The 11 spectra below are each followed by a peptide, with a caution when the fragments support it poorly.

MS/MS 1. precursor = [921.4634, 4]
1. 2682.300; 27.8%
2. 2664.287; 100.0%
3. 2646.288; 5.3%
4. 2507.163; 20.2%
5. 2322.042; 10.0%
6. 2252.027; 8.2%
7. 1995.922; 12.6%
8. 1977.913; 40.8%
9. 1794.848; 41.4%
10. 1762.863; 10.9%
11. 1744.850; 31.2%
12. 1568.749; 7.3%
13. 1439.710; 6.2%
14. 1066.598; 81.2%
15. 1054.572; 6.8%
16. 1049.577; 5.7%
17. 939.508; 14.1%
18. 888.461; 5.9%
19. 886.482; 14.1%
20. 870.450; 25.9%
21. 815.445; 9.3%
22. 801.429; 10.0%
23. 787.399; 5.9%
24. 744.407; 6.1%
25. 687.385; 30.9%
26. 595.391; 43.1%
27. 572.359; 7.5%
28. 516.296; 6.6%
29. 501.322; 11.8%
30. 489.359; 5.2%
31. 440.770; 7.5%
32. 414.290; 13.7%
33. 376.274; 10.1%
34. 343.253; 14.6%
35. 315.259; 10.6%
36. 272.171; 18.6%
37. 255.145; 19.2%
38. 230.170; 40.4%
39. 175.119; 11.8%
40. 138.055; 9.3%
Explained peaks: {"376.274": "y1 +K(+229.16)", "414.290": "b2 +(+229.16)-AI", "501.322": "b3 +S", "572.359": "b4 +A", "687.385": "b5 +D", "2507.163": "b20", "230.170": "intact tag"}
ID: (+229.16)-AISADS(+79.97)IDGIC(+57.02)ARFPS(+79.97)LLTEAK(+229.16)QEDK(+229.16) (confidence 30%) / (+229.16)-AISADS(+79.97)IDGIC(+57.02)ARFPSLLT(+79.97)EAK(+229.16)QEDK(+229.16) (confidence 25%) / anything else (confidence 45%)
These differ only in where the modification sits.

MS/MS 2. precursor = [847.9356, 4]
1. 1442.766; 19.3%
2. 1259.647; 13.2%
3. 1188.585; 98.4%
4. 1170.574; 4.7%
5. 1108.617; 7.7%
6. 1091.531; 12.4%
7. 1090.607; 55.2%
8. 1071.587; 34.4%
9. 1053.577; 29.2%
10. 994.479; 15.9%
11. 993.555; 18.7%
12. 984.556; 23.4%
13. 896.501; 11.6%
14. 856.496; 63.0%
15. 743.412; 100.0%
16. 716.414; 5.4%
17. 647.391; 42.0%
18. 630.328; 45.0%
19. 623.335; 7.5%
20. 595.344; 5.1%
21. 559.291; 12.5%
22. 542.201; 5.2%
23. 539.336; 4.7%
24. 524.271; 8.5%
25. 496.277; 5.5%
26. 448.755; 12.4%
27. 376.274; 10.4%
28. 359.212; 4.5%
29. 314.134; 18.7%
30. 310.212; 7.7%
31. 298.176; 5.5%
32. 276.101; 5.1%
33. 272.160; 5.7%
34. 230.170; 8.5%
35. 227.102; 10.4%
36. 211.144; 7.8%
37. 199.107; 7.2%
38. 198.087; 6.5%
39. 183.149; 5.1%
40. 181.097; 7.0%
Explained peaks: -
ID: no reliable match

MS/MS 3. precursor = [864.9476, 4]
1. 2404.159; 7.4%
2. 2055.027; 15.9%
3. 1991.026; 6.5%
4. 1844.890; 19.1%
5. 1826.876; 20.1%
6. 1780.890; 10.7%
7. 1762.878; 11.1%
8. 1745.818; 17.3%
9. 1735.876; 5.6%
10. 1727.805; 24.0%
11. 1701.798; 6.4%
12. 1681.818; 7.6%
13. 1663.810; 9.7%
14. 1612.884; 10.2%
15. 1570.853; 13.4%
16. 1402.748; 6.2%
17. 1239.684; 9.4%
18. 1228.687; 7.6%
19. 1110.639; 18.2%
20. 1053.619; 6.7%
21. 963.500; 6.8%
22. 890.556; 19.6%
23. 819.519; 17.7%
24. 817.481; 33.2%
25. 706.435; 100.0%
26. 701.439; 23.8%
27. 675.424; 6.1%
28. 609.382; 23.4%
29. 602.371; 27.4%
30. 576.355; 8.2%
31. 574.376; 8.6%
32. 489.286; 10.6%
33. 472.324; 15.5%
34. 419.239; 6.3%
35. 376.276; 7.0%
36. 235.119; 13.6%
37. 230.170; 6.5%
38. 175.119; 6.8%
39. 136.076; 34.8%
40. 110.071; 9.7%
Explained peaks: -
ID: unidentified

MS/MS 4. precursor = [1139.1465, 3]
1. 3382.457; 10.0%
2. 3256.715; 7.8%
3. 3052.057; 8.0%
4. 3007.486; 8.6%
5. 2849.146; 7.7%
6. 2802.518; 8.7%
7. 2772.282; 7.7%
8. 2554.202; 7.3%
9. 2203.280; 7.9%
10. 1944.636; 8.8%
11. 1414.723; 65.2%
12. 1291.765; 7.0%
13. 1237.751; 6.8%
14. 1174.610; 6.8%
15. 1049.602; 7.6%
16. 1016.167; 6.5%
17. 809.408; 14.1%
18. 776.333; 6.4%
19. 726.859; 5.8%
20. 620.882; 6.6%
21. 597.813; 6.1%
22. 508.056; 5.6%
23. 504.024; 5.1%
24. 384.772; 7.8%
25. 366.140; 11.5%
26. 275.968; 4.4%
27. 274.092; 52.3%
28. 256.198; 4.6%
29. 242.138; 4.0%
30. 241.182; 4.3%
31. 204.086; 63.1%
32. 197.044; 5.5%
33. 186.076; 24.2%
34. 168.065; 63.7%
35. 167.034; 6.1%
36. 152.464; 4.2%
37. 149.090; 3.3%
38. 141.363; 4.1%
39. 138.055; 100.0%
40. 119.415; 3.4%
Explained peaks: -
ID: (+42.01)-MTDNELS(+79.97)ALVVDNGS(+79.97)GMC(+57.02)K(+229.16)AGFGGDDAPR (confidence 25%) / (+42.01)-MT(+79.97)DNELS(+79.97)ALVVDNGSGMC(+57.02)K(+229.16)AGFGGDDAPR (confidence 20%) / (+42.01)-MT(+79.97)DNELSALVVDNGS(+79.97)GMC(+57.02)K(+229.16)AGFGGDDAPR (confidence 15%) / anything else (confidence 40%)
These differ only in where the modification sits.

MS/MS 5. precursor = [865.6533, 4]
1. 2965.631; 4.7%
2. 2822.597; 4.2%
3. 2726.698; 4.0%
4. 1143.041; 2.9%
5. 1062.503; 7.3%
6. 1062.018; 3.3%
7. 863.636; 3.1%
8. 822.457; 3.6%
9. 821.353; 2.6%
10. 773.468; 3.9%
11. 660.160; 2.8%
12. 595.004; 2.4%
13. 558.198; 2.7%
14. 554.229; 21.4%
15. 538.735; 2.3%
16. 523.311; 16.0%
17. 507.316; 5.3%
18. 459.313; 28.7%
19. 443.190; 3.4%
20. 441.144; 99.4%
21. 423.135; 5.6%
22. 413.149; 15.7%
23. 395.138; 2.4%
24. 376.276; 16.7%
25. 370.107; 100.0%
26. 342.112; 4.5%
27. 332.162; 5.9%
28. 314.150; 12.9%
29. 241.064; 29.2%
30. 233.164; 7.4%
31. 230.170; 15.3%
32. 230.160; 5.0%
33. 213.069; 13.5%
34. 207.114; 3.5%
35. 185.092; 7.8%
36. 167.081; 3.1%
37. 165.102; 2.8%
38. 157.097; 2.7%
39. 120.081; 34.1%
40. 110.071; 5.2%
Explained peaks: -
ID: unassigned

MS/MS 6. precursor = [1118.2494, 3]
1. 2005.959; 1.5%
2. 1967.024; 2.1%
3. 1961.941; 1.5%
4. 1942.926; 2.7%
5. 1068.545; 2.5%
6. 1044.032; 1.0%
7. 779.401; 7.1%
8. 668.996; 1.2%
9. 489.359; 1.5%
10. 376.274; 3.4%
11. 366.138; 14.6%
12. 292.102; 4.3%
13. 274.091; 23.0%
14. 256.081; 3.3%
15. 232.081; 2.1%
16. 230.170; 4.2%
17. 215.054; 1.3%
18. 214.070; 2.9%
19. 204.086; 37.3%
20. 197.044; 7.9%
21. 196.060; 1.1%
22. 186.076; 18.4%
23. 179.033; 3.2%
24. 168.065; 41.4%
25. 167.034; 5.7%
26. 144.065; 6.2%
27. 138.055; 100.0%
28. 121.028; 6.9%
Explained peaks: -
ID: unassigned

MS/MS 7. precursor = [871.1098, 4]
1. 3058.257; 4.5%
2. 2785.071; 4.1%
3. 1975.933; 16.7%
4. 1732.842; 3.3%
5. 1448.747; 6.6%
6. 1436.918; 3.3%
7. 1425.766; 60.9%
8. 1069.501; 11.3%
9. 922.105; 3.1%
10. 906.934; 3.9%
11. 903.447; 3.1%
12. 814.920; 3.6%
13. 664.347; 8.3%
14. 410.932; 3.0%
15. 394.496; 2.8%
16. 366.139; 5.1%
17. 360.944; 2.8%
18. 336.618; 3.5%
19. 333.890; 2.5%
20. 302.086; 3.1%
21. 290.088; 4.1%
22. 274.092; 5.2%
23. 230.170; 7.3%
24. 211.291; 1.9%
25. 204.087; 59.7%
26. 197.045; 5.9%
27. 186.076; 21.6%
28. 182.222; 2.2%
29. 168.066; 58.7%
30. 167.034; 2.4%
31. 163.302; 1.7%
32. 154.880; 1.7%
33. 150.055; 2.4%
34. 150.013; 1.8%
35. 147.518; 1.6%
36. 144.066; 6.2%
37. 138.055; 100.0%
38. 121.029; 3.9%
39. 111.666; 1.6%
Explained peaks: -
ID: not identified

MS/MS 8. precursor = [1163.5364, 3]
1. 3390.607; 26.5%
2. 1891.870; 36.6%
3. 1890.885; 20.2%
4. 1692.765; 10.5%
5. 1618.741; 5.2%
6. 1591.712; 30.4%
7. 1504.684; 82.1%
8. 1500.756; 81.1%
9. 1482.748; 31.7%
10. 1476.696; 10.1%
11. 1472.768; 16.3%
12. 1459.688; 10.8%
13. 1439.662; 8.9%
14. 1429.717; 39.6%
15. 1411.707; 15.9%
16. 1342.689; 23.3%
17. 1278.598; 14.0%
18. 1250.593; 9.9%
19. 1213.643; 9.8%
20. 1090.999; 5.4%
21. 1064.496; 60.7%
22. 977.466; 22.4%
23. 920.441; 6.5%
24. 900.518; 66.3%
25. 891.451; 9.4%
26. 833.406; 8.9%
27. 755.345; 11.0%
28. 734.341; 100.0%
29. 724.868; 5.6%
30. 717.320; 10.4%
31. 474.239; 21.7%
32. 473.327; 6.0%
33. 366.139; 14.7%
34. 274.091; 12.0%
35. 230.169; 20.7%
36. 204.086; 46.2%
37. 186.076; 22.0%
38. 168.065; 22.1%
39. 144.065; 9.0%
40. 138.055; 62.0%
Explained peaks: -
ID: unknown

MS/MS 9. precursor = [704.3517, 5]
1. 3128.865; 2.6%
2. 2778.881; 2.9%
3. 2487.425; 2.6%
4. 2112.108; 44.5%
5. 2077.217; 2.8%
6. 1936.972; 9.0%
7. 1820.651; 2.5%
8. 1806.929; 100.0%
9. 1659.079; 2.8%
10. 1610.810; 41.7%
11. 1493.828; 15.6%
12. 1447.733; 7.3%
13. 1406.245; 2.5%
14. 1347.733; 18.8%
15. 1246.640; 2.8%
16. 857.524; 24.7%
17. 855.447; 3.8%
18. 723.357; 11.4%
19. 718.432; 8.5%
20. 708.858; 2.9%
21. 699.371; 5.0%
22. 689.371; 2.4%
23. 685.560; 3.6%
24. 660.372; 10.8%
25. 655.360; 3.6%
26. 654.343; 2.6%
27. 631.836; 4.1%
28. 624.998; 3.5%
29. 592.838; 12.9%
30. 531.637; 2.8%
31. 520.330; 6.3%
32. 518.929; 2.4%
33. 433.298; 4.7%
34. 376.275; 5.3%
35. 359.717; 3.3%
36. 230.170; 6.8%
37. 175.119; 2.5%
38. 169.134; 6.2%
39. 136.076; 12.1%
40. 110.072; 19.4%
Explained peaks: {"175.119": "y1 +R", "699.371": "y6", "631.836": "y10++", "1447.733": "y12 +AN", "1610.810": "y13 +Y", "855.447": "y14++ +V", "1806.929": "y15 +P", "723.357": "b8++", "857.524": "b4-H3PO4", "592.838": "b7-H3PO4++", "1347.733": "b8-H3PO4", "110.072": "Imm-H", "136.076": "Imm-Y", "230.170": "intact tag"}
ID: (+229.16)-NSK(+229.16)S(+79.97)PTEYHEPVYANPFYRPTTPQR (confidence 70%) / (+229.16)-NS(+79.97)K(+229.16)SPTEYHEPVYANPFYRPTTPQR (confidence 15%) / anything else (confidence 15%)
These differ only in where the modification sits.

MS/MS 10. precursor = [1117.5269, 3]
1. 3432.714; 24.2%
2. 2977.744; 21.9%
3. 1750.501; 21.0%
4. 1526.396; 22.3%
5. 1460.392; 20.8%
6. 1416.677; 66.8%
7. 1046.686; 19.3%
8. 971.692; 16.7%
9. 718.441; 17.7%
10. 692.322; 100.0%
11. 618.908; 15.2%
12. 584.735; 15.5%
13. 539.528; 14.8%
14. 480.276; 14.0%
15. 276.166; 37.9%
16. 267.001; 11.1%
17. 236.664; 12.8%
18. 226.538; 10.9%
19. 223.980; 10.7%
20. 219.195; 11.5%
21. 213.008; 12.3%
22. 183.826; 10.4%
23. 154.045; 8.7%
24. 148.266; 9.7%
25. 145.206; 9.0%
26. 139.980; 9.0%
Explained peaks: {"276.166": "y2 +TR", "1416.677": "y14", "692.322": "b4"}
ID: (+229.16)-TC(+57.02)NSPQNSTDSVSDIVPDSPFPGALGSDTR (confidence 60%) / anything else (confidence 40%)

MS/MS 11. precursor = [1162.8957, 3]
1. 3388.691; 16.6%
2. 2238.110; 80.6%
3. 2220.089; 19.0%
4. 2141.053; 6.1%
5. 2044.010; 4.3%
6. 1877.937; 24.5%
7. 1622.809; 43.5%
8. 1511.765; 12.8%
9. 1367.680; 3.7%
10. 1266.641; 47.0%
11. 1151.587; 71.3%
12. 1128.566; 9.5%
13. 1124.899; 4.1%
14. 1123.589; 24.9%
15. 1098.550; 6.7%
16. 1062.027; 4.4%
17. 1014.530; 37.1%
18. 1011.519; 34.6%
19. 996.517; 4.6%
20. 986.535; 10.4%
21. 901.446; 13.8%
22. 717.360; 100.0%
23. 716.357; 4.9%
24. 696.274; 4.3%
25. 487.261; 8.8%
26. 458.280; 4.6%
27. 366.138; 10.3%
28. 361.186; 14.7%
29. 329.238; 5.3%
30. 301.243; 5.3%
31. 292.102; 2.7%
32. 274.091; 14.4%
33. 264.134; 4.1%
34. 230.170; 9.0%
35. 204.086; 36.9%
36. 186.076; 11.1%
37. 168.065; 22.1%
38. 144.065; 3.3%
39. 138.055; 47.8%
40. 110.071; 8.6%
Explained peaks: {"487.261": "y4", "1011.519": "y10", "1098.550": "y11 +S", "1266.641": "y13 +PA", "1367.680": "y14 +T", "1622.809": "y17 +PSA", "1877.937": "y20 +PGT", "329.238": "b1 +(+229.16)-V", "458.280": "b2 +E", "717.360": "b5 +SGD", "901.446": "b7 +PS", "1014.530": "b8 +L", "1151.587": "b9 +H", "2044.010": "y22-H3PO4", "2141.053": "y23-H3PO4", "2238.110": "y24-H3PO4", "996.517": "b8-H2O", "1511.765": "b13-H3PO4", "1062.027": "b20-H3PO4++", "2220.089": "b21-H3PO4", "301.243": "a1", "986.535": "a8", "1123.589": "a9", "110.071": "Imm-H", "230.170": "intact tag"}
ID: (+229.16)-VESGDPSLHPPPS(+79.97)PGTPSATPASPPASATPSQR (confidence 95%)

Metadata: Source species: Homo sapiens. Protease for the digest: trypsin. The peptides were measured on Q Exactive. Where isotope peaks gave a fragment's charge, it was converted to its singly charged m/z.